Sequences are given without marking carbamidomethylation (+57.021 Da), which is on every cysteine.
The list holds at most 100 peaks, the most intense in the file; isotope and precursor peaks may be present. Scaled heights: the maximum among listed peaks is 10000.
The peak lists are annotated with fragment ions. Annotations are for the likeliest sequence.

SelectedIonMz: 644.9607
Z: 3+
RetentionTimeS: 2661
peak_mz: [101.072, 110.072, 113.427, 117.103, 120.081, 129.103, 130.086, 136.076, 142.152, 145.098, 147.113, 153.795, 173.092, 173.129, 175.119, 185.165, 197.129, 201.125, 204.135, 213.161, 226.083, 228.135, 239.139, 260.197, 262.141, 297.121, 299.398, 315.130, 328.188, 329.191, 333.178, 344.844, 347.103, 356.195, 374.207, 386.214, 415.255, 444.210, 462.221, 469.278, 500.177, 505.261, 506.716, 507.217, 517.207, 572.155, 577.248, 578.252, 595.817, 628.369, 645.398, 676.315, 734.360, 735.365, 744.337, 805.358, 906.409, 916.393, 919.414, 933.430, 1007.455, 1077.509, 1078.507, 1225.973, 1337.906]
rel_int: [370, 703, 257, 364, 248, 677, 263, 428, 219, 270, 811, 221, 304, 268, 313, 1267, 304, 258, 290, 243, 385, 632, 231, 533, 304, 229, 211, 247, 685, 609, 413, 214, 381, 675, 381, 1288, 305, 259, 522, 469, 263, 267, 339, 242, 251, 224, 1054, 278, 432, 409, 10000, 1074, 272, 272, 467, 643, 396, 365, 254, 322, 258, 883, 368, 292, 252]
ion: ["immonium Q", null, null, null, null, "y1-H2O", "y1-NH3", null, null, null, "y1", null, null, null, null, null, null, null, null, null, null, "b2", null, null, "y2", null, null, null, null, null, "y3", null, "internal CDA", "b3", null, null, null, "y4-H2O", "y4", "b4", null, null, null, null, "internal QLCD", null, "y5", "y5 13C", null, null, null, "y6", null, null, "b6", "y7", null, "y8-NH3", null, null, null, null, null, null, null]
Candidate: VQQLCDAANQEVDEADK
Estimated confidence: 99%
Elemental formula: C77H125N23O33S | Monoisotopic mass: 1931.8531 Da | Mass error: +3.7 ppm | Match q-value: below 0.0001

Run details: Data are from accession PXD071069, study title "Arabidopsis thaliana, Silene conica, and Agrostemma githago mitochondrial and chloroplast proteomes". Sample details: organism: Arabidopsis thaliana; strain: Col-0; material: purified chloroplasts from rosette leaves; time: about 9 weeks after sowing; medium: potting mix, short day (10 h light); extract: PreOmics iST lysis, S-trap tryptic digest. Proteins were digested with trypsin. Fragmentation by HCD; spectra measured on Q Exactive HF.